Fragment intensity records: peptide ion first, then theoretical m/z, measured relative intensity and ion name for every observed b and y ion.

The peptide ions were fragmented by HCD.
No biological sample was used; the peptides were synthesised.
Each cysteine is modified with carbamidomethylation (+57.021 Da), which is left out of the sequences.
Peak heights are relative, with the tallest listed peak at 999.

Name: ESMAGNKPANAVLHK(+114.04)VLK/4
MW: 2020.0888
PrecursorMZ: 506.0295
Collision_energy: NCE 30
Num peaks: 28
147.113 140 y1
217.082 70 b2
260.197 60 y2
348.122 20 b3
359.265 20 y3
369.735 130 y5^2
426.277 90 y6^2
435.266 60 y11^3
475.811 40 y7^2
477.965 80 y12^3
511.329 60 y8^2
515.979 70 y13^3
534.986 579 y14^3
558.665 969 y15^3
568.351 80 y9^2
601.403 150 y4
602.345 190 y16^3
603.870 100 y10^2
631.356 80 y17^3
652.396 999 y11^2
716.443 80 y12^2
738.462 250 y5
801.976 70 y14^2
837.494 70 y15^2
851.546 240 y6
950.615 60 y7
1021.652 20 y8
1135.695 20 y9

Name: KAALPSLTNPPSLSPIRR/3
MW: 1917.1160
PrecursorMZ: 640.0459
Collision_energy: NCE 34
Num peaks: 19
175.119 110 y1
200.139 30 b2
271.176 50 b3
384.261 110 b4
463.283 20 y8^2
511.809 150 y9^2
541.357 20 y4
568.830 30 y10^2
619.354 50 y11^2
628.389 10 y5
675.896 40 y12^2
719.412 60 y13^2
767.939 999 y14^2
824.481 100 y15^2
859.999 200 y16^2
895.518 200 y17^2
896.520 60 b9
925.558 30 y8
1022.611 60 y9

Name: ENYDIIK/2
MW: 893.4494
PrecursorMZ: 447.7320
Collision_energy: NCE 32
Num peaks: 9
147.113 999 y1
244.093 70 b2
260.197 769 y2
326.189 40 y5^2
373.281 360 y3
488.308 539 y4
522.183 10 b4
651.371 559 y5
765.414 130 y6

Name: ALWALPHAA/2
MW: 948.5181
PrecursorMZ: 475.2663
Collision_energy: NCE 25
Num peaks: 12
161.092 30 y2
185.128 350 b2
298.151 150 y3
371.208 250 b3
383.206 989 y7^2
395.204 839 y4
439.748 60 y8^2
442.245 180 b4
508.288 440 y5
555.329 40 b5
579.325 829 y6
765.404 999 y7

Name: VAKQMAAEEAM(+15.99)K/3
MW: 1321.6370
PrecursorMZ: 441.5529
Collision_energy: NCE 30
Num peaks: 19
147.113 240 y1
171.113 240 b2
214.137 40 b4^2
294.148 270 y2
299.208 60 b3
315.176 70 b6^2
347.657 40 y6^2
365.185 430 y3
427.266 190 b4
494.228 659 y4
558.307 300 b5
576.773 340 y10^2
612.292 420 y11^2
623.271 619 y5
629.344 240 b6
694.308 999 y6
700.381 120 b7
765.345 310 y7
896.385 220 y8

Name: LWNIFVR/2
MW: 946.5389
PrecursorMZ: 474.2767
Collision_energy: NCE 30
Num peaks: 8
175.119 70 y1
274.187 20 y2
300.171 160 b2
414.214 50 b3
421.256 150 y3
534.340 150 y4
648.383 999 y5
834.462 270 y6

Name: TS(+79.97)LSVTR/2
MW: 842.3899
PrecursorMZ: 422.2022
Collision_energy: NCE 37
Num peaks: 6
175.119 190 y1
269.053 20 b2
276.167 120 y2
375.235 170 y3
462.267 999 y4
575.351 100 y5

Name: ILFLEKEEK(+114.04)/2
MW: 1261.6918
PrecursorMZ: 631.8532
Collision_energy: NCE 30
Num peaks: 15
227.175 559 b2
261.156 250 y1
374.244 180 b3
390.198 90 y2
445.235 20 y6^2
487.328 30 b4
518.769 160 y7^2
575.311 80 y8^2
616.370 20 b5
647.336 280 y4
776.378 460 y5
889.463 480 y6
1002.551 50 b8
1036.531 999 y7
1149.615 120 y8

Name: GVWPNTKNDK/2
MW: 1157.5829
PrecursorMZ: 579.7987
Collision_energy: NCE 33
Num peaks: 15
147.113 100 y1
157.097 60 b2
262.140 20 y2
343.176 70 b3
360.188 20 y6^2
376.183 50 y3
408.714 320 y7^2
440.229 10 b4
501.754 380 y8^2
504.278 40 y4
551.288 10 y9^2
605.325 60 y5
719.368 100 y6
816.421 999 y7
1002.500 110 y8

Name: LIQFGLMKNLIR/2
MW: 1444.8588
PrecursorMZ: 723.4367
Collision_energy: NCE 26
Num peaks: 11
175.119 120 y1
227.175 180 b2
355.234 589 b3
546.323 160 y9^2
610.353 999 y10^2
672.408 250 b6
774.465 190 y6
887.549 170 y7
944.571 529 y8
1091.639 909 y9
1219.698 230 y10